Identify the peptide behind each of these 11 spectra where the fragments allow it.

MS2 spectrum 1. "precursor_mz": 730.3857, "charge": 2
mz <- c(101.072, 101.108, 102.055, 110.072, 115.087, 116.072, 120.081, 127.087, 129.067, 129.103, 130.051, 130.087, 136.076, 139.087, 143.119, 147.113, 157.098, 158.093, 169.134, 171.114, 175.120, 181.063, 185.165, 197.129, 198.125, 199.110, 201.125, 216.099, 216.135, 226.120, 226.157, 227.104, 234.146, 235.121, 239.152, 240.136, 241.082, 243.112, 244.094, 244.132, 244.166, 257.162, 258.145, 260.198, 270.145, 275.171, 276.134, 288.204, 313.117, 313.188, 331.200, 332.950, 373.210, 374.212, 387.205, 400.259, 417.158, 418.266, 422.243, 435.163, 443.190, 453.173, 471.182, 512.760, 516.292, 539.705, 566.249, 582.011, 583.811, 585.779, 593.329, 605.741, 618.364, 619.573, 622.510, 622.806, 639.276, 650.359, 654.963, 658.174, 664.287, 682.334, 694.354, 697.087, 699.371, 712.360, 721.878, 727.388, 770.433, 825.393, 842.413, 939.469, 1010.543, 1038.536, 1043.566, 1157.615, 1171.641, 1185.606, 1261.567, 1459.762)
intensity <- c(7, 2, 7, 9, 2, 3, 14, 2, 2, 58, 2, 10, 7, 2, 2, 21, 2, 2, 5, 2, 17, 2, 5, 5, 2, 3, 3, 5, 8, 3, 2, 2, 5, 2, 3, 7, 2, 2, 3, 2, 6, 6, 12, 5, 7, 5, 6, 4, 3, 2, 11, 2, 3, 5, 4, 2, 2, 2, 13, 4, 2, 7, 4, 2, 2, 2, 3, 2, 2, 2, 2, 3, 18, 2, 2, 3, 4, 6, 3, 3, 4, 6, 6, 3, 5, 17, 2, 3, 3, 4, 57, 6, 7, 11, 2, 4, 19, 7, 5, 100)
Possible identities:
- RAQATAQDPVFQK: almost certain, 99%
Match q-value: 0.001 | From protein: Transformation/transcription domain-associated protein (TRRAP, Q9Y4A5) | Neutral mass: 1458.757 Da
Peak annotations: immonium Q (101.072), immonium K (101.108), immonium F (120.081), y1-H2O (129.103), y1-NH3 (130.087), y1 (147.113), internal-ATA-H2O (226.120), internal-ATA (244.132), y2-H2O (257.162), y2-NH3 (258.145), y2 (275.171), y3 (422.243), y5 (618.364), p-NH3 2+ (721.878), b7 (727.388), b8-NH3 (825.393), b8 (842.413), b9 (939.469), a10 (1010.543), b10 (1038.536), a11 (1157.615), b11 (1185.606), p (1459.762)

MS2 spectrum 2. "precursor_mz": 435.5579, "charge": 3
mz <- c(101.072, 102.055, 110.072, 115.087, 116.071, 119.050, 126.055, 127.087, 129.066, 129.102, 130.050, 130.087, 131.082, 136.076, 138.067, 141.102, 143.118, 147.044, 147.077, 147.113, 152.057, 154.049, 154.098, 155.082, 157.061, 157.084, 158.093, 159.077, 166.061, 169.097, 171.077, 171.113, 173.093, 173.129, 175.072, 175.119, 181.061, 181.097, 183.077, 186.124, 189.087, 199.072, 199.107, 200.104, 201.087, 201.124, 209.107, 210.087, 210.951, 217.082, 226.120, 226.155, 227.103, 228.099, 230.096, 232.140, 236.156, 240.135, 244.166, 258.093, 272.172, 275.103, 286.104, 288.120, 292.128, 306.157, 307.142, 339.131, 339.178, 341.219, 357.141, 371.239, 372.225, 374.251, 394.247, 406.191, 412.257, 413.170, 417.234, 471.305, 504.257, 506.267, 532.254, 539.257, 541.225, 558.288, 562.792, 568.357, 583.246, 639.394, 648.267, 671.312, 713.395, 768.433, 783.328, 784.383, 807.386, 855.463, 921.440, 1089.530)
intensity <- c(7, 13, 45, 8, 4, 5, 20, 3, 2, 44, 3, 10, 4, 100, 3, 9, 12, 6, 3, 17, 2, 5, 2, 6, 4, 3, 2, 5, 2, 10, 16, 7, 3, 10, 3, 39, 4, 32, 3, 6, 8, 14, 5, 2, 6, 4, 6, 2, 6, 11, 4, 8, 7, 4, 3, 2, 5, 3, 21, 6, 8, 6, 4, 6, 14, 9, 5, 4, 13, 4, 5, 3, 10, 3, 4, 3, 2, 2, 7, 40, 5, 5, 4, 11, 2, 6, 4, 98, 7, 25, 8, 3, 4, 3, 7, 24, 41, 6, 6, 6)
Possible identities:
- YQASSEAPPAKR: almost certain, 99%
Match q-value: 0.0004 | From protein: ATP-dependent DNA helicase DDX31 (DDX31, Q9H8H2) | Neutral mass: 1303.652 Da
Peak annotations: immonium Q (101.072), immonium E (102.055), immonium Y (136.076), y1-NH3 (158.093), y1 (175.119), y4 2+ (236.156), b2-NH3 (275.103), internal-SEA (288.120), b2 (292.128), y3 (374.251), internal-PPAK (394.247), y4 (471.305), y11-NH3 2+ (562.792), y5 (568.357), y6 (639.394), b6-H2O (648.267), y7 (768.433), y8 (855.463)

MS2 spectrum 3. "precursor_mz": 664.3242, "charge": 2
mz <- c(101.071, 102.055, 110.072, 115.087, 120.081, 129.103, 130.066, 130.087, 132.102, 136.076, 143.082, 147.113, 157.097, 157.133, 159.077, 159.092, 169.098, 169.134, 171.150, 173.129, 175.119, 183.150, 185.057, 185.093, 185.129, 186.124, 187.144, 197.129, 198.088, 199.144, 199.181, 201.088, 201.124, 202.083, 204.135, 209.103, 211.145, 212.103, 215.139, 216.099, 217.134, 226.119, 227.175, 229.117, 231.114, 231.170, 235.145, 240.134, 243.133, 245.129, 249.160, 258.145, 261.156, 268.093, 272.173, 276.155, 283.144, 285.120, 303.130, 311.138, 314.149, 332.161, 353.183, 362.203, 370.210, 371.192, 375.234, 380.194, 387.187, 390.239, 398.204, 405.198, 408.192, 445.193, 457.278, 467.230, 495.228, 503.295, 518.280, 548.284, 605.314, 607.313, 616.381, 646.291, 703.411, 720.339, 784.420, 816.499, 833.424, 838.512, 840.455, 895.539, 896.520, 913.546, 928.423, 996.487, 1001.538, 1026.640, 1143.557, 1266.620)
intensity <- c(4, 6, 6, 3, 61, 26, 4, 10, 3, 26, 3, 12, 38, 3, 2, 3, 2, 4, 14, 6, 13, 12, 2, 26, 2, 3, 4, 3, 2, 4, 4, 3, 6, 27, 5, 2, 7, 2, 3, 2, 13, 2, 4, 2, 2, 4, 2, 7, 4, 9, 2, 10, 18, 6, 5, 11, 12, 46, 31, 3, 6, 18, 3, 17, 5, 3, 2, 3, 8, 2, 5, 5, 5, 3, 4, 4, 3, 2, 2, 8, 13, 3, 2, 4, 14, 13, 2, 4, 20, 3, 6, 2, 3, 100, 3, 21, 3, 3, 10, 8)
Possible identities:
- SPFYLDSLEEK: almost certain, 99%
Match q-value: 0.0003 | From protein: Helicase SRCAP (SRCAP, Q6ZRS2) | Neutral mass: 1326.634 Da
Peak annotations: immonium E (102.055), immonium F (120.081), y1-H2O (129.103), y1-NH3 (130.087), immonium Y (136.076), y1 (147.113), a2 (157.097), b2 (185.093), y2-H2O (258.145), y2 (276.155), b3-H2O (314.149), b3 (332.161), y3-H2O (387.187), y3 (405.198), internal-PFY (408.192), internal-DSLE (445.193), a4 (467.230), b4 (495.228), y4 (518.280), y5 (605.314), y6 (720.339), y7 (833.424), y8 (996.487), y9 (1143.557)

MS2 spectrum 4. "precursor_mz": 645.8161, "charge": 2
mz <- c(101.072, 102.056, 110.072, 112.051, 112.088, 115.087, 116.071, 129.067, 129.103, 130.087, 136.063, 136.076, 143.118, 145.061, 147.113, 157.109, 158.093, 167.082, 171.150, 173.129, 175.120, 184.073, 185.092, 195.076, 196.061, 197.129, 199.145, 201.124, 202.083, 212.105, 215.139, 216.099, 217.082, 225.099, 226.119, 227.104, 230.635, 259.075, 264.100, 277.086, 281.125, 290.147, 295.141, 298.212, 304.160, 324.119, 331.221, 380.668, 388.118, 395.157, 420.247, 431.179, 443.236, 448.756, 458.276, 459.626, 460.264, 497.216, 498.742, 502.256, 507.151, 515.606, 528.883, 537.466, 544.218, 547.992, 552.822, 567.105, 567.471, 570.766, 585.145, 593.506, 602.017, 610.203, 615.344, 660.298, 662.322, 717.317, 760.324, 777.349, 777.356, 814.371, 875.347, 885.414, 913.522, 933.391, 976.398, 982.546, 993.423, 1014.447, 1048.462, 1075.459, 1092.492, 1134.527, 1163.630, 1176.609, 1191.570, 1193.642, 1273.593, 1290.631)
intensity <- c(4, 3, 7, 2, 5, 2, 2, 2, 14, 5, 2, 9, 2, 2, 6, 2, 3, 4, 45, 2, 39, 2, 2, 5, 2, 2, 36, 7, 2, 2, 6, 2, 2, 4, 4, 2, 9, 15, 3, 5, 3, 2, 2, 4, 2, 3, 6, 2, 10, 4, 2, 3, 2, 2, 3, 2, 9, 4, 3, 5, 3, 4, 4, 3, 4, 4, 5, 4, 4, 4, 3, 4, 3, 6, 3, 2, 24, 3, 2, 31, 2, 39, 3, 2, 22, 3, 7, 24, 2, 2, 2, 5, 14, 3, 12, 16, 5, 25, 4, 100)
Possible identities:
- VVVTDDSDERR: almost certain, 99%
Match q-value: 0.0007 | From protein: Myb-binding protein 1A (MYBBP1A, Q9BQG0) | Neutral mass: 1289.618 Da
Peak annotations: immonium E (102.056), immonium R-NH3 (112.088), y1-H2O (157.109), y1-NH3 (158.093), a2 (171.150), y1 (175.120), b2 (199.145), b3 (298.212), y2 (331.221), y6-NH3 2+ (380.668), internal-VTDD (431.179), y3-NH3 (443.236), y3 (460.264), y8 2+ (497.216), y5 (662.322), y6-NH3 (760.324), y6 (777.349), y7-NH3 (875.347), y8-NH3 (976.398), y8 (993.423), y9-NH3 (1075.459), y9 (1092.492), y10 (1191.570), p (1290.631)

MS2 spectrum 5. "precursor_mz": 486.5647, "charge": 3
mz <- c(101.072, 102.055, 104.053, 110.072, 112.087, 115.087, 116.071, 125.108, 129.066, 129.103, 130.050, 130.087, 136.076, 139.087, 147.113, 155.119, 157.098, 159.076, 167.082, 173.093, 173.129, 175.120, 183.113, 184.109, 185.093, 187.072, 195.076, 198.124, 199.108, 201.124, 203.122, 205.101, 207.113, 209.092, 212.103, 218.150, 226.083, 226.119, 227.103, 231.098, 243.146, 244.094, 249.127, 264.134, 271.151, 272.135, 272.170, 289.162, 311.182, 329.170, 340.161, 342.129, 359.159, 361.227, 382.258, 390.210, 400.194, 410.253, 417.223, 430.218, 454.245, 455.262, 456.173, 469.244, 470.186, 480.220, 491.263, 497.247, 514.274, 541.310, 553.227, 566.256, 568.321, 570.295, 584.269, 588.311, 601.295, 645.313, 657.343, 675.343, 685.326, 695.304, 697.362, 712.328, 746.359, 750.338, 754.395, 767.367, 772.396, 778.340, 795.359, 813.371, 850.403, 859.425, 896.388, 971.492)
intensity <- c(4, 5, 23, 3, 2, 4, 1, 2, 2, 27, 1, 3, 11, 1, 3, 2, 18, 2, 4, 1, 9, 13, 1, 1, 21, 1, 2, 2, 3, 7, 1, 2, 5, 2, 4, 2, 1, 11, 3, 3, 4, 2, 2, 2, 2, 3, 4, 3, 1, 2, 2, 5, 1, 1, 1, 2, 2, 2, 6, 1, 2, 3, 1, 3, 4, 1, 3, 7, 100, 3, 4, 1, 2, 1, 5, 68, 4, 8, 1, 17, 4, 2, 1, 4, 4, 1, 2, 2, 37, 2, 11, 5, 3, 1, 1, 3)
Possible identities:
- KNPEDQTMPQNR: almost certain, 99%
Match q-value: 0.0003 | From protein: Serine protease FAM111A (FAM111A, Q96PZ2) | Neutral mass: 1456.672 Da
Peak annotations: immonium Q (101.072), immonium E (102.055), immonium M (104.053), immonium R-NH3 (112.087), y1 (175.120), b2-NH3 (226.119), b2 (243.146), y4-NH3 2+ (249.127), y2-H2O (271.151), y2-NH3 (272.135), y2 (289.162), internal-PQN (340.161), internal-PED (342.129), y3-NH3 (400.194), y3 (417.223), internal-NPED (456.173), b4 (469.244), internal-PEDQ (470.186), y4-NH3 (497.247), y4 (514.274), b5-H2O (566.256), b5 (584.269), y5 (645.313), b6-NH3 (695.304), b6 (712.328), y6 (746.359), b7-H2O (795.359), b7 (813.371)

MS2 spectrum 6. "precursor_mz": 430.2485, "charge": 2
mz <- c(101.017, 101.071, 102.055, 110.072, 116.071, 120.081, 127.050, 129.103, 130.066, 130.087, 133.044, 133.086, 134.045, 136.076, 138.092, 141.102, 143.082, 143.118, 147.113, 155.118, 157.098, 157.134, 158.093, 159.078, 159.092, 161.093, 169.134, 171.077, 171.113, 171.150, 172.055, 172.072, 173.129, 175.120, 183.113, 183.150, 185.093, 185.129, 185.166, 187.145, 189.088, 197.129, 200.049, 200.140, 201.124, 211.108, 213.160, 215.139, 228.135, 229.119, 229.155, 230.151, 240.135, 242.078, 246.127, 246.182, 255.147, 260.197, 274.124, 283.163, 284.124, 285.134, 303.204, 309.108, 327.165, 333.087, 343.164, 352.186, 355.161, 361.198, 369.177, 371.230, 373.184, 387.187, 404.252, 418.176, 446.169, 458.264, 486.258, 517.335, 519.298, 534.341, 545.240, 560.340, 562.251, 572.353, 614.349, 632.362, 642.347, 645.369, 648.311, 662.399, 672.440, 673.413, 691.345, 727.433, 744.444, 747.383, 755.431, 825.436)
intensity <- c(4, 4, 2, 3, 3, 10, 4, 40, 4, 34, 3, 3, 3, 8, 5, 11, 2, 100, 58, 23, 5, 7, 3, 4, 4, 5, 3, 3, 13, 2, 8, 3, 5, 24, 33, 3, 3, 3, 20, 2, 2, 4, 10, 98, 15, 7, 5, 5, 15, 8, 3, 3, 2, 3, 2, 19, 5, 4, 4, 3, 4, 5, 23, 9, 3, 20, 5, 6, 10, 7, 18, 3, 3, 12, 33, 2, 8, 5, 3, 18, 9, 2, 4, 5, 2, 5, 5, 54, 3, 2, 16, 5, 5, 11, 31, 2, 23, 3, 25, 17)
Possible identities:
- NLDITGVK: almost certain, 99%
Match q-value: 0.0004 | From protein: SAFB-like transcription modulator (SLTM, Q9NWH9) | Neutral mass: 858.482 Da
Peak annotations: y1-H2O (129.103), y1-NH3 (130.087), y1 (147.113), a2 (200.140), b2-NH3 (211.108), b2 (228.135), y2-NH3 (229.155), y2 (246.182), y3 (303.204), b3 (343.164), internal-ITGV (371.230), internal-DITG (387.187), y4 (404.252), y5 (517.335), y6-H2O (614.349), y6 (632.362), y7-H2O (727.433)

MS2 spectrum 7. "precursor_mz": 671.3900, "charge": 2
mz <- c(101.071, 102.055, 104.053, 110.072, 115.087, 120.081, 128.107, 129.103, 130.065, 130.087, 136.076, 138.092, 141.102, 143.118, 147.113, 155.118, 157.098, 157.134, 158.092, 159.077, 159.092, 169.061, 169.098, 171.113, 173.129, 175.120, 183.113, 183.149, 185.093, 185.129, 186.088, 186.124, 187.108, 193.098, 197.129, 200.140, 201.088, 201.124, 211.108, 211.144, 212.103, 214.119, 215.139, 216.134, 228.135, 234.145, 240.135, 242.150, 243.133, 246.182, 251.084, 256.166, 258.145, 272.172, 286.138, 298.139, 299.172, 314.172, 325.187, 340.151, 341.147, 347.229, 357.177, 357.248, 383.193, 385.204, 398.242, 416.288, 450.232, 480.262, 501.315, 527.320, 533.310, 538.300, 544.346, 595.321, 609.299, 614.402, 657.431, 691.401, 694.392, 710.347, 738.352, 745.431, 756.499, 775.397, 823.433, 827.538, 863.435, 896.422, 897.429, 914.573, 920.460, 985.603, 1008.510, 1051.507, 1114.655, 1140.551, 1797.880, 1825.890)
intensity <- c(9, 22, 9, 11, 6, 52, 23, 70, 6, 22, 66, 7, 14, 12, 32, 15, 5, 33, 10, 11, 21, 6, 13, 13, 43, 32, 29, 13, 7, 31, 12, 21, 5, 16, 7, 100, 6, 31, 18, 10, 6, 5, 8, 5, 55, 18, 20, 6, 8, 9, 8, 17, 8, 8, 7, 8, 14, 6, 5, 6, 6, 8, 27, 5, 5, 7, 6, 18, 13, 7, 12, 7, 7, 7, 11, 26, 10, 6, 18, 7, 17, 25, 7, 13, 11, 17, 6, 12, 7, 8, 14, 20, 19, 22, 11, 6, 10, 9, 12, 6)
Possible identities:
- NLEASAVIQGLVK: almost certain, 99%
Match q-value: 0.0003 | From protein: WD repeat-containing protein 75 (WDR75, Q8IWA0) | Neutral mass: 1340.765 Da
Peak annotations: immonium Q (101.071), immonium E (102.055), y1-H2O (129.103), y1-NH3 (130.087), y1 (147.113), a2 (200.140), b2-NH3 (211.108), b2 (228.135), internal-SAV-H2O (240.135), y2 (246.182), internal-SAV (258.145), internal-IQG (299.172), internal-LEA (314.172), b3-NH3 (340.151), b3 (357.177), internal-VIQG (398.242), y4 (416.288), y5-NH3 (527.320), y5 (544.346), y6 (657.431), y7 (756.499), y8 (827.538), y9 (914.573), y10 (985.603), y11 (1114.655)

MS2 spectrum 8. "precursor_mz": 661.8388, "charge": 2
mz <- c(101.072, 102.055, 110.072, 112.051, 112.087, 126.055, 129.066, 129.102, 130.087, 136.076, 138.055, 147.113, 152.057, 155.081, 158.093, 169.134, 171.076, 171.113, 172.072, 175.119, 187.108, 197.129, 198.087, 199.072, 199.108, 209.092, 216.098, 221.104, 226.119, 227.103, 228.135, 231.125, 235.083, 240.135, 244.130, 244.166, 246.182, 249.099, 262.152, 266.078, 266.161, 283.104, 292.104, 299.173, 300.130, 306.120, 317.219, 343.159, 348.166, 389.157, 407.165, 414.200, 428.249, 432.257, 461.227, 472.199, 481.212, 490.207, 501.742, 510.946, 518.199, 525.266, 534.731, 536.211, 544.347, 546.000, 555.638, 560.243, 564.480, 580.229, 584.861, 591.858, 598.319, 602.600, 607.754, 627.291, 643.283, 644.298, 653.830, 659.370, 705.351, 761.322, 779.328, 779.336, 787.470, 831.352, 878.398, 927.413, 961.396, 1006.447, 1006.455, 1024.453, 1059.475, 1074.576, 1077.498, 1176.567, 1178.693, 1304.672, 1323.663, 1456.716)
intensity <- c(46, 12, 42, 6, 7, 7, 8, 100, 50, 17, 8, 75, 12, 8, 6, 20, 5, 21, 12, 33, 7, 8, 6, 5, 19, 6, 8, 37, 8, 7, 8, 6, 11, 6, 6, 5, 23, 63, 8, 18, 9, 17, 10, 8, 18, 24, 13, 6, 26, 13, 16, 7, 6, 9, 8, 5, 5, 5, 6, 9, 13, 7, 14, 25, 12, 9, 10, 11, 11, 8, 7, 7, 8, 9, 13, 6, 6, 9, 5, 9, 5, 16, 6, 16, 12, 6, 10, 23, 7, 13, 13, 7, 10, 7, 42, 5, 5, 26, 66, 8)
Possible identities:
- [Gln->pyro-Glu]-QHGTEKDVQAVK: almost certain, 99%
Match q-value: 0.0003 | From protein: Protein RRP5 homolog (PDCD11, Q14690) | Neutral mass: 1321.663 Da
Peak annotations: immonium Q (101.072), immonium E (102.055), immonium H (110.072), y1-H2O (129.102), y1-NH3 (130.087), y1 (147.113), a2 (221.104), y2 (246.182), b2 (249.099), internal-VQA (299.173), b3 (306.120), y3 (317.219), internal-DVQ (343.159), b4-H2O (389.157), b4 (407.165), internal-DVQA (414.200), y4-NH3 (428.249), b5-H2O (518.199), b5 (536.211), y5 (544.347), y6 (659.370), b7-H2O (761.322), b7 (779.328), y7 (787.470), b8 (878.398), b9 (1006.455), y10 (1074.576), b10 (1077.498), b11 (1176.567)

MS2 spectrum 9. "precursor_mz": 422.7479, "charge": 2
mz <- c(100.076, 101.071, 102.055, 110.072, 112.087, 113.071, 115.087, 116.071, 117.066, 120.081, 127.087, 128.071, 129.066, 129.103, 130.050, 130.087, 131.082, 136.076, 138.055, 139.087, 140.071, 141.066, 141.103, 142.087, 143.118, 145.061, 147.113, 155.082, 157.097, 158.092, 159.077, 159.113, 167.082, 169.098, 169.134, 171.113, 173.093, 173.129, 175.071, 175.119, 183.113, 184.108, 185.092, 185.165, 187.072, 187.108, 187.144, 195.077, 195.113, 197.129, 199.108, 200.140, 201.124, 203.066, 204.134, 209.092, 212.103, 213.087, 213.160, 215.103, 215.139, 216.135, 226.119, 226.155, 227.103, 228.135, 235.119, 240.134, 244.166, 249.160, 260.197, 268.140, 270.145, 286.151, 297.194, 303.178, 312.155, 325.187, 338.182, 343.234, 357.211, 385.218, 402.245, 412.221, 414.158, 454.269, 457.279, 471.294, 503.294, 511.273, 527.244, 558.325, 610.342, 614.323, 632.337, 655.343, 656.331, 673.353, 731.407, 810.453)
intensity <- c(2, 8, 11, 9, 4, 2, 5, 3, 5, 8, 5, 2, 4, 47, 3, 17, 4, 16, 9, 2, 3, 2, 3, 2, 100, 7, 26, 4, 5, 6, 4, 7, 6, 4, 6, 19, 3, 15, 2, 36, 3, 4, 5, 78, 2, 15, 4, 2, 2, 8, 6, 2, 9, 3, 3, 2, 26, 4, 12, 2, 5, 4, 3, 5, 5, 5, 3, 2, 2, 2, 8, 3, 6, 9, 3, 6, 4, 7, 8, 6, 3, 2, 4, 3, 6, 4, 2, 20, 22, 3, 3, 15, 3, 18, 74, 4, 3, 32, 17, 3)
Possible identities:
- LVETVQR: almost certain, 99%
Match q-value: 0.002 | Neutral mass: 843.481 Da
Peak annotations: immonium Q (101.071), immonium E (102.055), immonium R-NH3 (112.087), y1-NH3 (158.092), y1 (175.119), a2 (185.165), b2 (213.160), y2-NH3 (286.151), y2 (303.178), y3-NH3 (385.218), y3 (402.245), y4 (503.294), y5-H2O (614.323), y5 (632.337), y6 (731.407)

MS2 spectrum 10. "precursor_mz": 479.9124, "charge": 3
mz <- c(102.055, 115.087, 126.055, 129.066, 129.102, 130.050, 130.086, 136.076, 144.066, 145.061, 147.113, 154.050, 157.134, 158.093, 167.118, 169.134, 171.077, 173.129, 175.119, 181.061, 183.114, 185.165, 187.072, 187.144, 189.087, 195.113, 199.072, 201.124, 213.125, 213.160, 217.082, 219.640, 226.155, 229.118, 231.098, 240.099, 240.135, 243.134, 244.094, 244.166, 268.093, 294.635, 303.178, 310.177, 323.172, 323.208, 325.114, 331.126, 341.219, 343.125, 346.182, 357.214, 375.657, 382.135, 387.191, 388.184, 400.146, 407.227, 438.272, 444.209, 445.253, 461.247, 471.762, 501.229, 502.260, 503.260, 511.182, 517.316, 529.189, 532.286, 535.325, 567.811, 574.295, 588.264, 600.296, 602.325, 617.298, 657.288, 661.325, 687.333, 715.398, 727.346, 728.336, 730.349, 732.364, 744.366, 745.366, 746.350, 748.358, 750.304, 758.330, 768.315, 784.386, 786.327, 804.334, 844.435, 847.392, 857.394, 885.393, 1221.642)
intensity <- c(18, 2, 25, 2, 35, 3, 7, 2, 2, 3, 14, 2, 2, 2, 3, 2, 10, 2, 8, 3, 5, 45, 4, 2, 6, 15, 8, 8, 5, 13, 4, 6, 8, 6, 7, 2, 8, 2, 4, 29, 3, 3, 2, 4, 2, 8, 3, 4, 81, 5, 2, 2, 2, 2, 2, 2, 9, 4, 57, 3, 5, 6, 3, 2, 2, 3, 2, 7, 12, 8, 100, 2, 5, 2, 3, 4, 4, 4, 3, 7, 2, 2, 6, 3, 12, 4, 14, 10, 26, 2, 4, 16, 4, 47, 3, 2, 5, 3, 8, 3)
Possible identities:
- ESSGGEKEVPPPPK: almost certain, 99%
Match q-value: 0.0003 | From protein: Protein SON (SON, P18583) | Neutral mass: 1436.715 Da
Peak annotations: a1 (102.055), y1-H2O (129.102), y1-NH3 (130.086), internal-SG (145.061), y1 (147.113), internal-PP-CO (167.118), internal-GE (187.072), a2 (189.087), internal-PP (195.113), b2-H2O (199.072), internal-EV-CO (201.124), b2 (217.082), y4 2+ (219.640), y2-H2O (226.155), internal-EV (229.118), internal-GGE (244.094), y2 (244.166), y3-H2O (323.208), internal-SGGE (331.126), y3 (341.219), b4-H2O (343.125), internal-KEV (357.214), b5-H2O (400.146), y4 (438.272), internal-GEKE (444.209), b6-H2O (529.189), y5 (535.325), y11 2+ (567.811), y12-H2O 2+ (602.325), b7-H2O (657.288), b8-H2O (786.327), b8 (804.334), b9-H2O (885.393), y12 (1221.642)

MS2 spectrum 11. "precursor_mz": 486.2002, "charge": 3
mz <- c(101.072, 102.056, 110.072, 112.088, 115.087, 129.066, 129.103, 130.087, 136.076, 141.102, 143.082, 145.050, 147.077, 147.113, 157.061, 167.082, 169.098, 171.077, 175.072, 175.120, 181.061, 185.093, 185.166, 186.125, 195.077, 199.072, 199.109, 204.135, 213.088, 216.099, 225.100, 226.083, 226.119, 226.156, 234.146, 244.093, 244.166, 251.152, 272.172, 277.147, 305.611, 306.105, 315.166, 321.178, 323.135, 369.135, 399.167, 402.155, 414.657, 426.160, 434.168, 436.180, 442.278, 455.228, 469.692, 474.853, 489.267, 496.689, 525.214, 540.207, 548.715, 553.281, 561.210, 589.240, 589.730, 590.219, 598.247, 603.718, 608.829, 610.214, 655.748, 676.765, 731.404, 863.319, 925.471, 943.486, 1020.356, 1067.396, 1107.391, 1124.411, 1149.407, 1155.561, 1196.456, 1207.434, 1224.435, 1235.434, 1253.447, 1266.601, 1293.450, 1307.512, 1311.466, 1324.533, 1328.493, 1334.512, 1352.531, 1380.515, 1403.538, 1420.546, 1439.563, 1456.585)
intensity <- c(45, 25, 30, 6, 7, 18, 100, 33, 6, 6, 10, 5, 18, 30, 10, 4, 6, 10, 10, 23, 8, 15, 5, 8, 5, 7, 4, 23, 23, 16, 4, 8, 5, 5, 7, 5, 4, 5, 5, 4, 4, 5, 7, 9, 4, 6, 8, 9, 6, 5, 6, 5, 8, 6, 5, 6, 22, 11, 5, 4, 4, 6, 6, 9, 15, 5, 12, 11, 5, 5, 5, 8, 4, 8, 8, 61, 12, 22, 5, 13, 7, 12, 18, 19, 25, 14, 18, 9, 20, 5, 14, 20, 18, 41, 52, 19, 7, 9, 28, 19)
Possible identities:
- TLEEEEM[Oxidation]MDEGK: about even, 50%
- TLEEEEMM[Oxidation]DEGK: about even, 40%
From protein: Mesoderm induction early response protein 3 (MIER3, Q7Z3K6) | Neutral mass: 1455.579 Da
Peak annotations for the leading candidate: immonium E (102.056), y1-H2O (129.103), y1-NH3 (130.087), y1 (147.113), y2-H2O (186.125), y2 (204.135), y3-H2O (315.166), b9 (1124.411), y10-H2O (1224.435), b10-H2O (1235.434), b10 (1253.447), p (1456.585)

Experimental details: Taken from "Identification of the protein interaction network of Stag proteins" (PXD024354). The biological source of the sample is Homo sapiens. The study maps chromatin-bound STAG1 (SA1) interaction partners in HCT116 cells with and without acute auxin-induced RAD21 (cohesin) degradation. SA1 immunoprecipitations from untreated, auxin-treated, control siRNA and SA1 siRNA cells, plus IgG mock pulldowns, were compared by label-free quantification in three biological replicates. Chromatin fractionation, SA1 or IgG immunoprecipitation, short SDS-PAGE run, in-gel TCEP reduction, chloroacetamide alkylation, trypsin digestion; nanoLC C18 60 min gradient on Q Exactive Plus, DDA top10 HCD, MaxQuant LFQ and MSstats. Proteolysis: trypsin. Processing: isotope clusters collapsed and converted to charge 1; other peaks left as measured.